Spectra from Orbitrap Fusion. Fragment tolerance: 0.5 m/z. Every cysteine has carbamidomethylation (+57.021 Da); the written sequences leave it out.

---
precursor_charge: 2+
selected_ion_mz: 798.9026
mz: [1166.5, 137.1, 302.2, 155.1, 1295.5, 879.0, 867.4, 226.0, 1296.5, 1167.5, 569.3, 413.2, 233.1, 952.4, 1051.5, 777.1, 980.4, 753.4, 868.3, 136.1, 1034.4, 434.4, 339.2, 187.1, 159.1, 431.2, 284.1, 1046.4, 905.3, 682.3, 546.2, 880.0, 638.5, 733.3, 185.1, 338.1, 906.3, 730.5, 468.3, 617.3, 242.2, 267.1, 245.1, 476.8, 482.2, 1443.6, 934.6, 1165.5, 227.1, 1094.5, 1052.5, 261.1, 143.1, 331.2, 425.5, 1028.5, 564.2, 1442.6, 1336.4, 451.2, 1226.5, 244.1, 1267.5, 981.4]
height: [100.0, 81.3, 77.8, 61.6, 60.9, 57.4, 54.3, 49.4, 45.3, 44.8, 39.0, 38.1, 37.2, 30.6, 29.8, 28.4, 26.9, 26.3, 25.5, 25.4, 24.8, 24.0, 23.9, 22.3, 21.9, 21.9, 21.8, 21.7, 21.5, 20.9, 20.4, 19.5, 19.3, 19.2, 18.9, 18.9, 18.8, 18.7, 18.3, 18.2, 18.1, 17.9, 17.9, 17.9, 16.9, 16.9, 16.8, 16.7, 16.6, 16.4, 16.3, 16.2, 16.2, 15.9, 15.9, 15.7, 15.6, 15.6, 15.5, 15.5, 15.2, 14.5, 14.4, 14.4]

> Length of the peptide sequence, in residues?
Length: 14 residues.

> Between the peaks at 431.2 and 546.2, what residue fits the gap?
For a gap of 115.0, the match is aspartate (D), with residue mass 115.0.

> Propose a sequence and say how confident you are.
TGR[+10.0083]EDIANLADEFK[+8.0142] [99%]

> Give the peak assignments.
137.1 = y(1)-H2O; 155.1 = y(1); 159.1 = b(2); 284.1 = y(2)-H2O; 302.2 = y(2); 413.2 = y(3)-H2O; 431.2 = y(3); 434.4 = b(8)++; 546.2 = y(4); 569.3 = b(5); 617.3 = y(5); 682.3 = b(6); 730.5 = y(6); 753.4 = b(7); 867.4 = b(8); 868.3 = b(8) isotope; 980.4 = b(9); 981.4 = b(9) isotope; 1028.5 = y(9); 1051.5 = b(10); 1052.5 = b(10) isotope; 1166.5 = b(11); 1167.5 = b(11) isotope; 1295.5 = b(12); 1296.5 = b(12) isotope; 1442.6 = b(13); 1443.6 = b(13) isotope

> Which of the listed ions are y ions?
y1, y2, y3, y4, y5, y6 and y9.

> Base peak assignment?
The identity of the m/z 1166.5 peak is b(11): the first 11 residues (TGREDIANLAD), charge 1+.